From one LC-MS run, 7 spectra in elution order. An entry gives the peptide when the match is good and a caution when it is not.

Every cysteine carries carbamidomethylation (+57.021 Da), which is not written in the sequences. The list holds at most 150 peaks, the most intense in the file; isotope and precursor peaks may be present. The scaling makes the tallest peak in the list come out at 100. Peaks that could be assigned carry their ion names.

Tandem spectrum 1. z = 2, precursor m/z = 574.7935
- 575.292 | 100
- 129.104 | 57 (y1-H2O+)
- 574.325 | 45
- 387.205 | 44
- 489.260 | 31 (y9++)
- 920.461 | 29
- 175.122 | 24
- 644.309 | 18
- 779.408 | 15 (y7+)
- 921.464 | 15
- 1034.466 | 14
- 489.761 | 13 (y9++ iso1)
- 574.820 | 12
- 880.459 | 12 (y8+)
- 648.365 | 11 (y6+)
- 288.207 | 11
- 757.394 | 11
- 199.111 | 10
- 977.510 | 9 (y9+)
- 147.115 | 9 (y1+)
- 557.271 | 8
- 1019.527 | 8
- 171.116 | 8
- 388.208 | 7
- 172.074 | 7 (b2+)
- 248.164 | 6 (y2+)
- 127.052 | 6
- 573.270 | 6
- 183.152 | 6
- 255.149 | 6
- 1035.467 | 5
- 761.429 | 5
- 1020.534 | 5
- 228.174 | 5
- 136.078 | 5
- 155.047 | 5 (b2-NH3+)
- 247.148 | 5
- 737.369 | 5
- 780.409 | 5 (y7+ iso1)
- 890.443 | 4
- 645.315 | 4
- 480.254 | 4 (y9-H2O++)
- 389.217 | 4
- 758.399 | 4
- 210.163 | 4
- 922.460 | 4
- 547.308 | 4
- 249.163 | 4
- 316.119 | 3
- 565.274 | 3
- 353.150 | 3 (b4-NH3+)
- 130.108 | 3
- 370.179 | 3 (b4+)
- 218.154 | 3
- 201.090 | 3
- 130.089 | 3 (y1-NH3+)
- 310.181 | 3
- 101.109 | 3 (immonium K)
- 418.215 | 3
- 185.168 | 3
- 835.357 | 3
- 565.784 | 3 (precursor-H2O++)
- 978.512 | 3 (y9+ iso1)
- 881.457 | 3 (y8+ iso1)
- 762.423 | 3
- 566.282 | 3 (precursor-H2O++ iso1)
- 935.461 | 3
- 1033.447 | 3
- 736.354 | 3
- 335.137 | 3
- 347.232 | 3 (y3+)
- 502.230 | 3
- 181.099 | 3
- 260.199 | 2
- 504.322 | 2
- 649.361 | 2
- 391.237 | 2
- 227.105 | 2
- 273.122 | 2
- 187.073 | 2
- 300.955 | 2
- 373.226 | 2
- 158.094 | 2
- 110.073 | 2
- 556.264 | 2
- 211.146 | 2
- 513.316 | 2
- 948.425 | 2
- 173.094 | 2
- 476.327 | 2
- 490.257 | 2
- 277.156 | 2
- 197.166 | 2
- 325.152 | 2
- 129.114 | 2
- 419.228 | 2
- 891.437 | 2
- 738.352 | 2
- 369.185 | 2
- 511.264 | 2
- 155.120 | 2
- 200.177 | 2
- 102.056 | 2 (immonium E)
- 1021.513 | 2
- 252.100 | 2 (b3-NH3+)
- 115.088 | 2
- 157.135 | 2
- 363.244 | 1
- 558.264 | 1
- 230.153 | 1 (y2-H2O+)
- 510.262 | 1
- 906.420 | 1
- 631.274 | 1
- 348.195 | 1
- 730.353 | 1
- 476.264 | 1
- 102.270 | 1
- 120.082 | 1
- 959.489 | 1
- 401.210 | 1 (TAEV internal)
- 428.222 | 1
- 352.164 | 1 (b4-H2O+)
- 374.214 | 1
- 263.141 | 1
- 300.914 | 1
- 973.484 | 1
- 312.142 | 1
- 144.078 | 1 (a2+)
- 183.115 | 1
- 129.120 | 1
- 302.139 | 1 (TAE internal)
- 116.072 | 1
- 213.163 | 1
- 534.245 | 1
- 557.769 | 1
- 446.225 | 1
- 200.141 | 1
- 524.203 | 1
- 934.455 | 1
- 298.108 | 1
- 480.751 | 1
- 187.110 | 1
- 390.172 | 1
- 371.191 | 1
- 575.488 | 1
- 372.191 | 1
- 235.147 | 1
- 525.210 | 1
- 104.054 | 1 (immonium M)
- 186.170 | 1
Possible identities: {"GNPTMTAEVTK": "very high, 99%"}
Further peaks fit a co-eluting peptide: KVYLAADPDR/2 at m/z 574.32, with y1+ 175.12, b2+ 228.17, y3+ 387.21, b3+ 391.24, y4+ 502.23, b4+ 504.32, y5+ 573.27, y6+ 644.31, y7+ 757.39, b7+ 761.43, y8+ 920.46, y9+ 1019.53

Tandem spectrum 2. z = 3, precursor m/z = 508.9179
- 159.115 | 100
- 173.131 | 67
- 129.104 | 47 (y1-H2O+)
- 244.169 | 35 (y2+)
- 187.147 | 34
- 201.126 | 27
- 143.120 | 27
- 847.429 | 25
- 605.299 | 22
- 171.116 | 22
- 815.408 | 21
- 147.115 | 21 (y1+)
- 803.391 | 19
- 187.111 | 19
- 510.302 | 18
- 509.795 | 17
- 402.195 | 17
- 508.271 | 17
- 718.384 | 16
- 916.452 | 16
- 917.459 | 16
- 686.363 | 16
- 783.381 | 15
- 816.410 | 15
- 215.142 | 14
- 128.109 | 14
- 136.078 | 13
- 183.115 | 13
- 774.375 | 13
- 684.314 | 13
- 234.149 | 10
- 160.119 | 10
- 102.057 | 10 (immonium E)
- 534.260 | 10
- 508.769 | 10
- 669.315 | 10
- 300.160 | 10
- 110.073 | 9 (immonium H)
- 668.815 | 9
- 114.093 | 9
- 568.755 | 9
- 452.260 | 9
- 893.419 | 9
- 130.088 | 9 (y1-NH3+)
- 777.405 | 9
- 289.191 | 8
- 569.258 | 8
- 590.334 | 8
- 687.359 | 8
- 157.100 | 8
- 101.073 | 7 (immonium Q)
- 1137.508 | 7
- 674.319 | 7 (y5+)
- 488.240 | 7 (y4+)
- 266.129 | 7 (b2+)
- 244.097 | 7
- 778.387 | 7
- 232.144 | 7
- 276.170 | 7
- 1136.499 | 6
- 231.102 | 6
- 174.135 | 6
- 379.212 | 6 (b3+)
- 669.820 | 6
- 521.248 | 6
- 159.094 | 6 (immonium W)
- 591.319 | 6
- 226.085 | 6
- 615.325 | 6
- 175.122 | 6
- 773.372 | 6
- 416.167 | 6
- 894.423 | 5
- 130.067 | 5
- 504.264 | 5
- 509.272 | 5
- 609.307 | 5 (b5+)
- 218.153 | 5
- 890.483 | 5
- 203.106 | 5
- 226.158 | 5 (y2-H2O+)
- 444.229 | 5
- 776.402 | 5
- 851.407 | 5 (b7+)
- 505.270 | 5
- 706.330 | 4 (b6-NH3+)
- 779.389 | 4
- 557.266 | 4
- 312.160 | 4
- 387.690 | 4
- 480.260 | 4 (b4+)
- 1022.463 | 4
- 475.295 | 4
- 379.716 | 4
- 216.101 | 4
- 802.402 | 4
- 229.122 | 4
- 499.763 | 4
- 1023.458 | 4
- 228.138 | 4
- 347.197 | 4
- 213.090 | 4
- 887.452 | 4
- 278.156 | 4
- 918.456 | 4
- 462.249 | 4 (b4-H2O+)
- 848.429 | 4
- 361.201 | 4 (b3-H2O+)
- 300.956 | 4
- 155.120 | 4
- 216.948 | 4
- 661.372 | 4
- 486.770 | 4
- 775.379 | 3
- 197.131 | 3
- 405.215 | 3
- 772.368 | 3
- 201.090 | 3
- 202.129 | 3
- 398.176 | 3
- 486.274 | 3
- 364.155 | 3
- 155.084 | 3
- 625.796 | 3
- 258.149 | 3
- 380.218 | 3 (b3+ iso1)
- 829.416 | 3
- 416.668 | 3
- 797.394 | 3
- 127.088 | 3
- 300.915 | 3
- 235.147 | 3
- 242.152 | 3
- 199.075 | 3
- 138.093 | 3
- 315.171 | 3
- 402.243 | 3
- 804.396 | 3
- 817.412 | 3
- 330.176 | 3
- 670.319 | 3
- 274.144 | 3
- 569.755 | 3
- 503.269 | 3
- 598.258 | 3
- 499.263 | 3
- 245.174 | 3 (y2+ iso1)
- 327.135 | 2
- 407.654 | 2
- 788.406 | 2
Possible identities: {"HQITENQWEDPK": "high, 90%"}
Further peaks fit a co-eluting peptide: AVELAEETR/2 at m/z 509.27, with b2+ 171.12, y1+ 175.12, y2+ 276.17, b3+ 300.16, y3+ 405.22, y4+ 534.26, y5+ 605.30, y6+ 718.38, y7+ 847.43

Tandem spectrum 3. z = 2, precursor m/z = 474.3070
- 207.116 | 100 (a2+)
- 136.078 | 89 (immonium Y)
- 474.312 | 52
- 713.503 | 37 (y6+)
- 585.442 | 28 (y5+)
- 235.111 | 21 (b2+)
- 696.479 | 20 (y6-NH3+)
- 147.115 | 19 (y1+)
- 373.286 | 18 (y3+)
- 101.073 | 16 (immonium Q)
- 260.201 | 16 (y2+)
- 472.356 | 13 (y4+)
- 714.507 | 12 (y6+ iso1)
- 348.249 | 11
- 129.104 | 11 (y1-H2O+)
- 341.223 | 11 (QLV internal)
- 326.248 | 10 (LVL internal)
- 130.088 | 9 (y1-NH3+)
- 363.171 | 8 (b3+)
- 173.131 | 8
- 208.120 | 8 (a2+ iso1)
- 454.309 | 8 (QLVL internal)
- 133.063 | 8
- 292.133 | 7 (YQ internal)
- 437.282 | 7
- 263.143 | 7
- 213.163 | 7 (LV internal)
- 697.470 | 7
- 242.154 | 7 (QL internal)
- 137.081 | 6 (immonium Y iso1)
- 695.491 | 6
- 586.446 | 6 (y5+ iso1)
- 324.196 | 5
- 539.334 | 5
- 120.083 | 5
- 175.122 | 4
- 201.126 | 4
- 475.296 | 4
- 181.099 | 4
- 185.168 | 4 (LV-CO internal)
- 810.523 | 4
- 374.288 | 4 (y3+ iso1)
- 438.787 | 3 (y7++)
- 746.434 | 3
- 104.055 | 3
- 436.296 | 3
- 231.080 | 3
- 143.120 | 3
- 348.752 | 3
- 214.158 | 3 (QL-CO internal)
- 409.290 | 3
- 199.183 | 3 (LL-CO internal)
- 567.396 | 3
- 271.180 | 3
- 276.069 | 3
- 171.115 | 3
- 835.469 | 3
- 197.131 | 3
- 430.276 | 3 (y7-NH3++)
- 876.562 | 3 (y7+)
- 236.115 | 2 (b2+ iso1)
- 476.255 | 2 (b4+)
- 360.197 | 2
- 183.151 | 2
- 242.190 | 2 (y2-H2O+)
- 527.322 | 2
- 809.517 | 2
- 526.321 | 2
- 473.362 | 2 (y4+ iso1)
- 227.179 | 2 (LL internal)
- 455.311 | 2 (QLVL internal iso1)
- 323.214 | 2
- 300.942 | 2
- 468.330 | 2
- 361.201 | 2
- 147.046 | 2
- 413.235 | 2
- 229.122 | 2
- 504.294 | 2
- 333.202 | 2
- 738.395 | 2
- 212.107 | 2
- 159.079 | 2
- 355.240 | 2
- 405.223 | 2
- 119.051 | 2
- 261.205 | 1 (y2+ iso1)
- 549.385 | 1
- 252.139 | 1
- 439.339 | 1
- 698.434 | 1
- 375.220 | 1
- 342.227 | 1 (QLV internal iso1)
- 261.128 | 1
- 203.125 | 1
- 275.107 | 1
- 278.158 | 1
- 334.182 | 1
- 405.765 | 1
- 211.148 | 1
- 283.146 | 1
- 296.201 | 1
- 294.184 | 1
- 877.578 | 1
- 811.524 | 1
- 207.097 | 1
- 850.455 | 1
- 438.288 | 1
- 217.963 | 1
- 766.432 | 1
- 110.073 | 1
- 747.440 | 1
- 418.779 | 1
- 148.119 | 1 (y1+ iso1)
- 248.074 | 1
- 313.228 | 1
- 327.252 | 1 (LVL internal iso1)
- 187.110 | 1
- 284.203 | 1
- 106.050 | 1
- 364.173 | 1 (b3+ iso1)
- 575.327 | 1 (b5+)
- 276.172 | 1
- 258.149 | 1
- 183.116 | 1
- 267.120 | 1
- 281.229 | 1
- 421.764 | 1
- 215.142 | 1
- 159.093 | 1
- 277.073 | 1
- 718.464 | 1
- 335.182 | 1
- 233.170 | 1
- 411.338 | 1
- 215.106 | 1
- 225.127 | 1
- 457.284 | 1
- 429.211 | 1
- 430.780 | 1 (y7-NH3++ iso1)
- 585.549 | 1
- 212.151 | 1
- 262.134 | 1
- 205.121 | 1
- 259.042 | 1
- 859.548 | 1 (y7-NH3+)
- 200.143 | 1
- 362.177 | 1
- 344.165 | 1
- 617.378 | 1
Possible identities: {"AYQLVLLK": "very high, 99%"}

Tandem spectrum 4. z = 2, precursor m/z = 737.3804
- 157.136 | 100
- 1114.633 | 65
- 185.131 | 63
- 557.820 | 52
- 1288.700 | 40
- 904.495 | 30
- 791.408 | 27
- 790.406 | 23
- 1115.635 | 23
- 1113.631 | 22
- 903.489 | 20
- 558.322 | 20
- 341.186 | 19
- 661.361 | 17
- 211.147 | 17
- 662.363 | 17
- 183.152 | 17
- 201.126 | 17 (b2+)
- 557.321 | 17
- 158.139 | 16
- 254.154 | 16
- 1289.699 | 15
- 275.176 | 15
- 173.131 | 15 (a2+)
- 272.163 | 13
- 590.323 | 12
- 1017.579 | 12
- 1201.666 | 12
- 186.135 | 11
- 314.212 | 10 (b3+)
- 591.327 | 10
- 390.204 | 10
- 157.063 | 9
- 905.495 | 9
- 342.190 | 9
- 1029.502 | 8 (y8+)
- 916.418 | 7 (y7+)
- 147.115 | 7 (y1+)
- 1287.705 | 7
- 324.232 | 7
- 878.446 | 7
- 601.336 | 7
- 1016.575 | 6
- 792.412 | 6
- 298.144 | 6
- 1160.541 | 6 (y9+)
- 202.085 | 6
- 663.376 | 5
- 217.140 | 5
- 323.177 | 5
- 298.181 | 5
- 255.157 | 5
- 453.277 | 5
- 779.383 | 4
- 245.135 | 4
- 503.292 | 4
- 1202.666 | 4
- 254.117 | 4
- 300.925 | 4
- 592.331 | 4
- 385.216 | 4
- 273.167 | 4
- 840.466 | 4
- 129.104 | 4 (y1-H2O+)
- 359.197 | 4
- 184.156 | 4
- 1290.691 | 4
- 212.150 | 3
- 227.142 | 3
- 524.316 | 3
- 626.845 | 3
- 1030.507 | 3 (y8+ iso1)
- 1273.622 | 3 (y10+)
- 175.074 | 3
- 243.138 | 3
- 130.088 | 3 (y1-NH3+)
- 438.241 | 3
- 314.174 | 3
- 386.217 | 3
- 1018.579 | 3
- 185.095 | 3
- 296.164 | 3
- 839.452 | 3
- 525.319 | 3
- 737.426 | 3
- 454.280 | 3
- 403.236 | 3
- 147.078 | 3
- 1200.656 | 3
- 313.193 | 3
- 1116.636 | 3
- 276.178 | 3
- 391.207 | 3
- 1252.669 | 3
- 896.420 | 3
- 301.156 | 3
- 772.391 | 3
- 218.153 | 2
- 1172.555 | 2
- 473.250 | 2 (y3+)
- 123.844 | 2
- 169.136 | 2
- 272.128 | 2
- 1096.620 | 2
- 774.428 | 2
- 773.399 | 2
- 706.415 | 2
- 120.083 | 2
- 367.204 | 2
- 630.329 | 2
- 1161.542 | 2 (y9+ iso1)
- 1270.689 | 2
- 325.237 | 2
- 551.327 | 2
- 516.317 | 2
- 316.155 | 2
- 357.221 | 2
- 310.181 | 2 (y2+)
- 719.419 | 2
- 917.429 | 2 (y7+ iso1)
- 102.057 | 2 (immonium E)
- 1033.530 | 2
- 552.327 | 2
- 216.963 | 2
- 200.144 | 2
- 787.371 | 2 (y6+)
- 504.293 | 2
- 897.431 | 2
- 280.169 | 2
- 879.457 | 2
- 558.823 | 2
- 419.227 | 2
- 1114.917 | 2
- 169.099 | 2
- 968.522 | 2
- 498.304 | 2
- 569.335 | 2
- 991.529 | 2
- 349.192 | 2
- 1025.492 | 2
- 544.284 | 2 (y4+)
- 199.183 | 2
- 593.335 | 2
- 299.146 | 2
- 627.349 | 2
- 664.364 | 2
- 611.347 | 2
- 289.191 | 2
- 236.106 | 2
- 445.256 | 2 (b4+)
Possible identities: {"SILMIEQDAYYK": "high, 90%"}
Further peaks fit a co-eluting peptide: LGEHNIDVLEGNEQFINAAK/3 at m/z 737.72, with y2+ 218.15, y3+ 289.19, y4+ 403.24, b7+ 779.38, b8+ 878.45, b9+ 991.53

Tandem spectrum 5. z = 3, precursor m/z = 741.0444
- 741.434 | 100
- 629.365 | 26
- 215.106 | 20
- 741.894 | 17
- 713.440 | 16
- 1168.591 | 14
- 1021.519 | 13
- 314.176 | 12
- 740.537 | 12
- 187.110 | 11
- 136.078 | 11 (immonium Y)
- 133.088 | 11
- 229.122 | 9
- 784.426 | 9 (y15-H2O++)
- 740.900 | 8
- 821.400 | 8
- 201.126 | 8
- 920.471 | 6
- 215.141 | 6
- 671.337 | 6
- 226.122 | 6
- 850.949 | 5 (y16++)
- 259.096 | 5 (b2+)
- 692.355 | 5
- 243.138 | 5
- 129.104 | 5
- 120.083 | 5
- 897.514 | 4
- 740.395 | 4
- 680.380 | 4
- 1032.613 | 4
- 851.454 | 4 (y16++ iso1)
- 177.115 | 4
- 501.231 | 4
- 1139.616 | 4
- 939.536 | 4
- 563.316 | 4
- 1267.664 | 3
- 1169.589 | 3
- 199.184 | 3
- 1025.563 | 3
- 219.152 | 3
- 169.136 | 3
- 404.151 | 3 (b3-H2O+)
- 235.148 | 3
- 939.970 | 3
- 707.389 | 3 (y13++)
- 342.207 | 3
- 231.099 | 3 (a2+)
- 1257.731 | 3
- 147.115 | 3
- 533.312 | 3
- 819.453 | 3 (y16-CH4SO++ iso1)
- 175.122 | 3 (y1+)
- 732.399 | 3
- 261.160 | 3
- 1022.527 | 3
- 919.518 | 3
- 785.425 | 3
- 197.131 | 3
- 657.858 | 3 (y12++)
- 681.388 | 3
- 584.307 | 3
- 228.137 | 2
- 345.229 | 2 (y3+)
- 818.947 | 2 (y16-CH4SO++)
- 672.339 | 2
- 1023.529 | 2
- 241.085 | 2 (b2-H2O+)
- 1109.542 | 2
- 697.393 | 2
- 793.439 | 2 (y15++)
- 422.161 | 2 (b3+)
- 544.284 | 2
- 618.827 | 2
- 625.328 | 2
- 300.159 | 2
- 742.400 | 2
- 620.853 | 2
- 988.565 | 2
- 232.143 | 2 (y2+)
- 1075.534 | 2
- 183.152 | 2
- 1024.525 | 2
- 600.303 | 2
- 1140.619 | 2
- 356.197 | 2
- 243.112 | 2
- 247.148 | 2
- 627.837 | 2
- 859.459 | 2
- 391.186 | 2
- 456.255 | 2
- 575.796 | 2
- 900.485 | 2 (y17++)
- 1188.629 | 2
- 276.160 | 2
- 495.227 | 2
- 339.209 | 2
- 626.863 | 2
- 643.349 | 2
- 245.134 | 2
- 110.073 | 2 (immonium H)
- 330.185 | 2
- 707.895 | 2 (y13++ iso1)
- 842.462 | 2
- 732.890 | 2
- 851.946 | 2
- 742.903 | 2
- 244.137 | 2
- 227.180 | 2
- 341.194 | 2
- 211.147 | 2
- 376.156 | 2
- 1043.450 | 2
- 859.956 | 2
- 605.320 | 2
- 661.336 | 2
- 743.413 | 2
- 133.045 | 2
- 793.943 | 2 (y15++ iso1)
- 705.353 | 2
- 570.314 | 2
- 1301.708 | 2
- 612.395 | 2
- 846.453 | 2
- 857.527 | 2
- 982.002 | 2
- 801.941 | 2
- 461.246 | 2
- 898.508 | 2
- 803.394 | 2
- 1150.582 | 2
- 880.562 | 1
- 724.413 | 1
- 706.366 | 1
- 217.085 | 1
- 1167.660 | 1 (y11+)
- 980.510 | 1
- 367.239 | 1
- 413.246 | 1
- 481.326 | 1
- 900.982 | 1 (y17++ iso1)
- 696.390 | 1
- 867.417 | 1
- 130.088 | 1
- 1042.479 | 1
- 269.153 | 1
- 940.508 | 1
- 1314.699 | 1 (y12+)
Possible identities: {"EEYVDTAVM[+15.9949]EVSSHALVLGR": "high, 90%"}
Further peaks fit a co-eluting peptide: DVVFTVESTLDEK/2 at m/z 741.39, with y1+ 147.12, b2+ 215.11, y2+ 276.16, b3+ 314.18, y3+ 391.19, b4+ 461.25, y5+ 605.32, y6+ 692.36, y7+ 821.40, y8+ 920.47, y9+ 1021.52, y10+ 1168.59, y11+ 1267.66

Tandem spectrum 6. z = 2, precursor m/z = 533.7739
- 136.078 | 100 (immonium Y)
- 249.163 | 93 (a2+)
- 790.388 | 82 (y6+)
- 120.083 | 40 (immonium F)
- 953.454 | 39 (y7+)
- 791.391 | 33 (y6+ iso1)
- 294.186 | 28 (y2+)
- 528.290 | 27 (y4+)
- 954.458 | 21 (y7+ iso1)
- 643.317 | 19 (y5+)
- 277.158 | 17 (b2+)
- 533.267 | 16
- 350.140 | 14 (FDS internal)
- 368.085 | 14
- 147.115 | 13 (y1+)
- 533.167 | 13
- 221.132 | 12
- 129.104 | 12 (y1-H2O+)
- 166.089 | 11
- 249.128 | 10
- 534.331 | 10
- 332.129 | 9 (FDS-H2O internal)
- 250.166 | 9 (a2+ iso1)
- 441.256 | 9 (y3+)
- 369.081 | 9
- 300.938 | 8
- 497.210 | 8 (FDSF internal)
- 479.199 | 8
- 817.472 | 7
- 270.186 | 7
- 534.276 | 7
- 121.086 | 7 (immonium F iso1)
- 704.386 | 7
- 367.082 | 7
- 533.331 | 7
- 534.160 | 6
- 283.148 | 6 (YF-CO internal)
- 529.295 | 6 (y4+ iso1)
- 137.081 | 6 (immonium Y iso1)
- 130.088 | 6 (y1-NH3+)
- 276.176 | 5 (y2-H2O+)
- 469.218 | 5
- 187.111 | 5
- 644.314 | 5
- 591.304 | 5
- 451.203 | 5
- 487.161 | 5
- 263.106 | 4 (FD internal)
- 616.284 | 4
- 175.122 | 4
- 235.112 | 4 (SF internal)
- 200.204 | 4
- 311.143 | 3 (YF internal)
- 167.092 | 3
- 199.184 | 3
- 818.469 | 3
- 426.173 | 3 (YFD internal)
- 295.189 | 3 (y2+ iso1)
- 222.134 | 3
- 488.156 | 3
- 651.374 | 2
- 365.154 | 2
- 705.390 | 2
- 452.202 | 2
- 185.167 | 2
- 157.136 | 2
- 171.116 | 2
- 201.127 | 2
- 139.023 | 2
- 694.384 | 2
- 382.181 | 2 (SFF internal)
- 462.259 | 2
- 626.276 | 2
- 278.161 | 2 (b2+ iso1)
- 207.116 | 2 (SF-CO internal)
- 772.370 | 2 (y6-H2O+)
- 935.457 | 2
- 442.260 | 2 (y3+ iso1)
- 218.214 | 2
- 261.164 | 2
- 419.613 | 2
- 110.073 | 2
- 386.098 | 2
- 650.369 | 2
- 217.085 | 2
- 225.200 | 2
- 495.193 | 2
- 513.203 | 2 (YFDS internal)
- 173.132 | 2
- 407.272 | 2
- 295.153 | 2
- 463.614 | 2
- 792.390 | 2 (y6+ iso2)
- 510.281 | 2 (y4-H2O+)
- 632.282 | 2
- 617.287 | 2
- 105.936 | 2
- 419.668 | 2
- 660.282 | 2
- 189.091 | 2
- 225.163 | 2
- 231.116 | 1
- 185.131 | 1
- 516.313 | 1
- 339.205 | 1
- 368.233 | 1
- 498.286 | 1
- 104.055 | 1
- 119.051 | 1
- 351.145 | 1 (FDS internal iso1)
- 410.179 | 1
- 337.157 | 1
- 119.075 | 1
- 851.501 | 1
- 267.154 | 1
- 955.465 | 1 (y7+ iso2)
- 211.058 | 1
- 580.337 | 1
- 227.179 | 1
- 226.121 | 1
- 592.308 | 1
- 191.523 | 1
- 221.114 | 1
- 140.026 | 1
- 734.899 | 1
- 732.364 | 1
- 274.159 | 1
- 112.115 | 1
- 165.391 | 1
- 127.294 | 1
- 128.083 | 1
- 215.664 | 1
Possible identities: {"IYFDSFFK": "very high, 99%"}

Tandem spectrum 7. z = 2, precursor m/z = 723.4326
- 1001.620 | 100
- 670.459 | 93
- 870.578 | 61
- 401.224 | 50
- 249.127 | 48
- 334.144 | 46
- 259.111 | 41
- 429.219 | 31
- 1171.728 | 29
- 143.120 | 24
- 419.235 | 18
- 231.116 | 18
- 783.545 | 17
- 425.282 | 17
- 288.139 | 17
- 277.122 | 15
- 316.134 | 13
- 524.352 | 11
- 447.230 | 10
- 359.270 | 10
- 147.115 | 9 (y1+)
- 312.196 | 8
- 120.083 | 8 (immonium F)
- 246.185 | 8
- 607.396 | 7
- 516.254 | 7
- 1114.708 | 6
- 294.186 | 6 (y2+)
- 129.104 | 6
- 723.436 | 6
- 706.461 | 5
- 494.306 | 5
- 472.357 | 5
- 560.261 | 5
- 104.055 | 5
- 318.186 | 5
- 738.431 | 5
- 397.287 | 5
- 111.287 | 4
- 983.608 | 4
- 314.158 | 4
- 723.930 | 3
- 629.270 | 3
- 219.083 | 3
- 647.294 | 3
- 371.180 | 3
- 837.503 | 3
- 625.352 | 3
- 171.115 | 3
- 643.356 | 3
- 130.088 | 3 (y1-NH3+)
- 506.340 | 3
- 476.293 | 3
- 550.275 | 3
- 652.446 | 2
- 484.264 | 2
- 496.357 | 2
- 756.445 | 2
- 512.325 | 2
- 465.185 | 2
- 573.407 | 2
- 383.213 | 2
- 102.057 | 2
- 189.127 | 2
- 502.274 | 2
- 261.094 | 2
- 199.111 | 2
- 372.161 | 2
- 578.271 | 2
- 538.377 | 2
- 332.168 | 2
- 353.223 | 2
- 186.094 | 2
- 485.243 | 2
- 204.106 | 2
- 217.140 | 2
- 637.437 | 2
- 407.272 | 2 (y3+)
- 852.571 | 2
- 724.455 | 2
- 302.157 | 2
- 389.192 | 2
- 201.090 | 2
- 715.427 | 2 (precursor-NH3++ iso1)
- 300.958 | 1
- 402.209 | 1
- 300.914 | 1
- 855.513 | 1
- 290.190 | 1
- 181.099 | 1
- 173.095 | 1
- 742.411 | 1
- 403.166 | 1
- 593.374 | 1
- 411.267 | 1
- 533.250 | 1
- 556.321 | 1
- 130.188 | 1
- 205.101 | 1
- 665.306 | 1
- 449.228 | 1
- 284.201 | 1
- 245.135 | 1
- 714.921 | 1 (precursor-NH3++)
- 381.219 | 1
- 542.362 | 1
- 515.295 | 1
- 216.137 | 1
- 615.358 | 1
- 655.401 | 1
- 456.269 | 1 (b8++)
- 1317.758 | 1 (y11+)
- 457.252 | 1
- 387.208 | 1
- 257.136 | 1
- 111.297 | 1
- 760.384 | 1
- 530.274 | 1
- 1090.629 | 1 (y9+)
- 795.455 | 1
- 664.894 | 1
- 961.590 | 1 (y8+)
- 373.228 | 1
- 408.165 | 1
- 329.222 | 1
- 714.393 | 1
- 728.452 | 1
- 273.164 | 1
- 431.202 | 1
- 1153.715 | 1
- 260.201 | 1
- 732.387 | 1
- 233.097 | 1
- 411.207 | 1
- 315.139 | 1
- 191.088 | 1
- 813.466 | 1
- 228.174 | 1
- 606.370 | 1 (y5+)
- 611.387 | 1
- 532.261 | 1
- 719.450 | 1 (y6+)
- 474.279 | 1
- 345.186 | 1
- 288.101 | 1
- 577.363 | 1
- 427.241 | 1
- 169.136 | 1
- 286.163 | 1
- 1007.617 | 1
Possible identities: {"KNLEEIIAQIFK": "low, 45%"}

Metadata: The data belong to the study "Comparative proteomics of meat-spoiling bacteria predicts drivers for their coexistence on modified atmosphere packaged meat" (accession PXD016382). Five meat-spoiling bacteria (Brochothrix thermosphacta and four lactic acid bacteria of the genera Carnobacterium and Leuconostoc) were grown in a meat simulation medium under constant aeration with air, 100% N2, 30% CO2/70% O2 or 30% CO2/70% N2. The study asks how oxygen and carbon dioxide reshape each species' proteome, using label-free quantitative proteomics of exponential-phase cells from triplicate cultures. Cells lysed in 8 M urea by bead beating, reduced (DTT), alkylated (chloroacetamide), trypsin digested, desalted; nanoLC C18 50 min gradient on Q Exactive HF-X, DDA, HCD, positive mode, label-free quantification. Experimental condition: material: bacterial cells; medium: meat simulation medium; time: exponential growth phase. The digest was prepared with trypsin. Fragmentation: HCD; instrument: Q Exactive HF-X.